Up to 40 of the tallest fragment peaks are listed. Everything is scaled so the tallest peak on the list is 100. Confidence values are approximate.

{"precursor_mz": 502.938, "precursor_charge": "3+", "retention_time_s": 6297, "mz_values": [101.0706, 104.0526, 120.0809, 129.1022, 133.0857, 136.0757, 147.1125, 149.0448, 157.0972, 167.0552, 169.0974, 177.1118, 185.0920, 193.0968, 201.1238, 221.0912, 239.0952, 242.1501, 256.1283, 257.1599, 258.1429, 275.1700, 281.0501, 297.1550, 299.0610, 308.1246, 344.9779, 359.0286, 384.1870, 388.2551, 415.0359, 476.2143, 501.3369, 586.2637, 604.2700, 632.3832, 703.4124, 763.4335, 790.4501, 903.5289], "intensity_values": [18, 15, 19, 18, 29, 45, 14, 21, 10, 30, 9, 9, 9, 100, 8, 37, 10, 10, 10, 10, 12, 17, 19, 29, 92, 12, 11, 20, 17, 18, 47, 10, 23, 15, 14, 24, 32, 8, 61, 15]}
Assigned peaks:
a2: 193.0968
y7: 790.4501
Imm-Y: 136.0757
b2: 221.0912
y6: 703.4124
internal-PAQ: 297.1550
y5: 632.3832
y4: 501.3369
Imm-Q: 101.0706
y3: 388.2551
y1-H2O: 129.1022
y2: 275.1700
internal-SPAQ: 384.1870
Imm-M: 104.0526
b6-H2O: 586.2637
y8: 903.5289
y1: 147.1125
b6: 604.2700
b3: 308.1246
y2-NH3: 258.1429
b5: 476.2143
internal-SPA: 256.1283
y2-H2O: 257.1599
internal-QI: 242.1501
internal-SP-CO: 157.0972
internal-SP: 185.0920
internal-PA: 169.0974
internal-IS: 201.1238
Best hit: GYSPAQISAMILQK
Certainty: 99%
Alternatives: -
PTMs: none
Molecular formula: C67H111N17O20S
Intensity explained: 66%
Cleavages seen: 11 of 13

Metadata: The peptides result from digestion with trypsin. Acquired on Orbitrap Exploris 480 with HCD.